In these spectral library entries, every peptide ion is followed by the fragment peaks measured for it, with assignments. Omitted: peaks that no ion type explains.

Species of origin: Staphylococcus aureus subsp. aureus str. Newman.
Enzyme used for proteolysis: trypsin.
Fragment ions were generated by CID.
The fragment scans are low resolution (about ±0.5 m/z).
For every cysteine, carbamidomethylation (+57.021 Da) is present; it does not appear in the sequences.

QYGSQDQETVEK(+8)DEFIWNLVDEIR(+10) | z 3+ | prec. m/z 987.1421
542.28 12 y4+
641.41 30 y5+
661.25 12 b6-H2O+
750.08 16 b13-H2O++
754.46 20 y6+
868.59 37 y7+
888.08 28 b15-H2O++
912.51 14 y14++
944.61 19 b16-H2O++ or y23+++
1037.69 17 b17-H2O++ or y8-NH3+
1054.64 100 y8+
1141.21 11 y18++
1149.68 11 y9-H2O+
1167.78 27 y9+
1198.70 12 y19++
1258.33 14 b21-H2O++
1267.11 14 b21++
1314.73 22 y10+
1322.92 15 b22-H2O++
1334.67 58 y22++
P(correct): 0.99